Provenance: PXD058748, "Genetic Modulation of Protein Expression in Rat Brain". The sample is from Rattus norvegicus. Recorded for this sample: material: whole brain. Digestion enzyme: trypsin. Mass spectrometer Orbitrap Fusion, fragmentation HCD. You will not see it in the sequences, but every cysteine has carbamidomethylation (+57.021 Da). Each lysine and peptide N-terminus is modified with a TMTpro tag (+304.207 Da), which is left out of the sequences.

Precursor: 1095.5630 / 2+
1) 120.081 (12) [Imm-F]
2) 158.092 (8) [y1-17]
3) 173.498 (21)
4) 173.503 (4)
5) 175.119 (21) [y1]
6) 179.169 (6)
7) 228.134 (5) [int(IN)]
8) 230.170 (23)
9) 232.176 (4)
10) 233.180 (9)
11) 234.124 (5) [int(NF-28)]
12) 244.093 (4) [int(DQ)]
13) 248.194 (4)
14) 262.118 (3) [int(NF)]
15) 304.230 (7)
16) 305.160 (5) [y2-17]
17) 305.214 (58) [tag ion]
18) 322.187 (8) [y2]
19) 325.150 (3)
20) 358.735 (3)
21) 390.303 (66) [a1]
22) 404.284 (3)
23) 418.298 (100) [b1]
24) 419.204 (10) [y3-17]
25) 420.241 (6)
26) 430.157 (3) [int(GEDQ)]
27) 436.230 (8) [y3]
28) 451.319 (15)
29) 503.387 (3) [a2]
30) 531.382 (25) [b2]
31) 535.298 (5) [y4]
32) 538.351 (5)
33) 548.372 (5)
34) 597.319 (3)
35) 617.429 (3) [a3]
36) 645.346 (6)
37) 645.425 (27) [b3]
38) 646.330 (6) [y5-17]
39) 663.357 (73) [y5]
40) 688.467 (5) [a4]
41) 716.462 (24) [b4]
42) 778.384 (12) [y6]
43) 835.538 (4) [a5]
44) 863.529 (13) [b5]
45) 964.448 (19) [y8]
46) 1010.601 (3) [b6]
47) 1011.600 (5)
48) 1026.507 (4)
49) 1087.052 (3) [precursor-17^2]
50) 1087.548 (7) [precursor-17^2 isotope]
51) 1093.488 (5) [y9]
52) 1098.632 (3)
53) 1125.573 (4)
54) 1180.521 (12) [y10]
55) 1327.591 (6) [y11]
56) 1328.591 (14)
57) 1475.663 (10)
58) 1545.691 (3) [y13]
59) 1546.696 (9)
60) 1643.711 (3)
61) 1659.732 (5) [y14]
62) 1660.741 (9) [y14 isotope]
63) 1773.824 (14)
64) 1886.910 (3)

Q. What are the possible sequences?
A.
1. IINAFFSEGEDQVNFR (very high)

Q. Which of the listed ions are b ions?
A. b1, b2, b3, b4, b5 and b6.

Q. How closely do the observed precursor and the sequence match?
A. By calculation the m/z is 1095.5612, which means an error of +1.7 ppm.

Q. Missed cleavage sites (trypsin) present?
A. Missed sites: 0.